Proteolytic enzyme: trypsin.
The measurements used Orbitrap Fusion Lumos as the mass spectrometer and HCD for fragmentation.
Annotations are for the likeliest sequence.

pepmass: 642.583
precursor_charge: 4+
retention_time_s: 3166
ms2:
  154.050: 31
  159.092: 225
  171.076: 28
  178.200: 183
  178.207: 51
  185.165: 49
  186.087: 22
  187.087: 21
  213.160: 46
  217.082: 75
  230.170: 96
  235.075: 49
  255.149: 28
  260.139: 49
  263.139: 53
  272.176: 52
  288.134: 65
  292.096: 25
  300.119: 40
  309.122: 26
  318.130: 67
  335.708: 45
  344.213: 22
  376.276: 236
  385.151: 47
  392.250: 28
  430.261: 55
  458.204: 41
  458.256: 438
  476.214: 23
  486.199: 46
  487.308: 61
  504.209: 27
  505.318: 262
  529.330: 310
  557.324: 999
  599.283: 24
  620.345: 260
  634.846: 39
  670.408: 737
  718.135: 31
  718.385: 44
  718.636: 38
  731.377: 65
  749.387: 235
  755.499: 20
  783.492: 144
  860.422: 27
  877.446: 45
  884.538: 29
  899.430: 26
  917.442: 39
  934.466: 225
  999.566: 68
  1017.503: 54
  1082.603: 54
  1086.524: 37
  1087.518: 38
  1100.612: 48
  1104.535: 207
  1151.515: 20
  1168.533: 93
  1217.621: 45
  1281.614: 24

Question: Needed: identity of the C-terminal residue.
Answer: K, that is, lysine.

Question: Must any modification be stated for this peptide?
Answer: Yes. Modification entry: a TMT 6/10/11-plex tag on the N-terminus, oxidation on M13 and a TMT 6/10/11-plex tag on K19.

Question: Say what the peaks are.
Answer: 376.28 (y1 +K[+229.1629]), 505.32 (y2 +E), 620.35 (y3 +D), 749.39 (y4 +E), 877.45 (y5 +Q), 934.47 (y6 +G), 1168.53 (y8 +SM[+15.9949]), 1281.61 (y9 +I), 344.21 (b2 +[+229.1629]-GG), 458.26 (b3 +N), 557.32 (b4 +V), 670.41 (b5 +L), 783.49 (b6 +I), 884.54 (b7 +T), 999.57 (b8 +D), 1100.61 (b9 +T), 487.31 (y2-H2O), 731.38 (y4-H2O), 860.42 (y5-NH3), 917.44 (y6-NH3), 1017.50 (y7-CH4SO), 1104.54 (y8-CH4SO), 1151.52 (y8-NH3), 1217.62 (y9-CH4SO), 1082.60 (b9-H2O), 430.26 (a3), 529.33 (a4), 755.50 (a6), 185.17 (internal VL-CO), 186.09 (internal GQ), 213.16 (internal VL), 217.08 (internal TD), 235.08 (internal SM[+15.9949]), 260.14 (internal TW-CO), 288.13 (internal TW), 292.10 (internal SM[+15.9949]G), 300.12 (internal TDT-H2O), 318.13 (internal TDT), 504.21 (internal TDTW), 159.09 (imm. W), 230.17 (cleaved tag)

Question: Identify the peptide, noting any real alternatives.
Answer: [+229.1629]-GGNVLITDTWISM[+15.9949]GQEDEK[+229.1629]
Est. probability: 99%
Not ruled out: none in contention

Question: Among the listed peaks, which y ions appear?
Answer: y1, y2, y3, y4, y5, y6, y8 and y9.

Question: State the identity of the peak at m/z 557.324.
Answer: The signal at m/z 557.324 is annotated b4: the first 4 residues (GGNV), charge 1+.